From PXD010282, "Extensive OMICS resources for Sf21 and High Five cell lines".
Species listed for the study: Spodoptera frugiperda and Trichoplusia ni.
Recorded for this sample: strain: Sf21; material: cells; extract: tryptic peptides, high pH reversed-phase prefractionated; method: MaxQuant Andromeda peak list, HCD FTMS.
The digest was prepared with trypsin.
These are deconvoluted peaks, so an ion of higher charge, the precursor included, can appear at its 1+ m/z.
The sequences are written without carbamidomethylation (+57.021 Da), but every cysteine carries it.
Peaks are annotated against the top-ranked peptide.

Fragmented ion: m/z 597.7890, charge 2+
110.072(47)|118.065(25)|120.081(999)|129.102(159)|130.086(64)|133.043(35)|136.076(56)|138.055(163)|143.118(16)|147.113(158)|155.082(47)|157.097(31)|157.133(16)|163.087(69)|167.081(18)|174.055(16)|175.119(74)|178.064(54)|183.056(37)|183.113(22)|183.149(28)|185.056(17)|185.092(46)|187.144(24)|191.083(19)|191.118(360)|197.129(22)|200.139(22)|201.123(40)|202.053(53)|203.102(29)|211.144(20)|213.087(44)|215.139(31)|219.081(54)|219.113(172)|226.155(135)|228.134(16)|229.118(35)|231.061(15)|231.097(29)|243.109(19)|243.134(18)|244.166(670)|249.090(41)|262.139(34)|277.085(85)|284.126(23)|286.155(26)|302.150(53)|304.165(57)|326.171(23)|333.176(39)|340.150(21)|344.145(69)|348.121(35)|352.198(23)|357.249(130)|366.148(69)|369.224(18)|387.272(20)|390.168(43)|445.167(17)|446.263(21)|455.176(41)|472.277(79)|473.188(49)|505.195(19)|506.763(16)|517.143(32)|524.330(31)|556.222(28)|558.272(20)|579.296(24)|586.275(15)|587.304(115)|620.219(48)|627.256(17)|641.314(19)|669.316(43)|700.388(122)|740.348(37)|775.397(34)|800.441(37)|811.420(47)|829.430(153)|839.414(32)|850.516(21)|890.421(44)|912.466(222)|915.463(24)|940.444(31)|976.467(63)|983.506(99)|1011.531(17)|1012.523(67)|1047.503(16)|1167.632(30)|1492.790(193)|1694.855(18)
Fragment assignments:
120.081,imm. F
129.102,y1-H2O
130.086,y1-NH3
147.113,y1
183.149,internal-LP-CO
191.118,a2
201.123,internal-LD-CO
211.144,internal-LP
215.139,internal-EL-CO
219.081,internal-AM[Oxidation]
219.113,b2
226.155,y2-H2O
229.118,internal-LD
231.061,internal-DD
243.134,internal-EL
244.166,y2
249.090,internal-M[Oxidation]E-CO
277.085,internal-M[Oxidation]E
302.150,b3-CH4SO
326.171,internal-DLP
344.145,internal-LDD
348.121,internal-AM[Oxidation]E
357.249,y3
366.148,b3
390.168,internal-M[Oxidation]EL
472.277,y4
473.188,internal-ELDD
505.195,internal-M[Oxidation]ELD
587.304,y5
700.388,y6
811.420,y7-H2O
829.430,y7
912.466,y8-CH4SO
976.467,y8
983.506,y9-CH4SO
1047.503,y9
Interpretation: FAM[Oxidation]ELDDLPK
Conf.: near certain
Bond coverage: 9 of 9; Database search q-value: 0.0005; Neutral mass: 1193.563 Da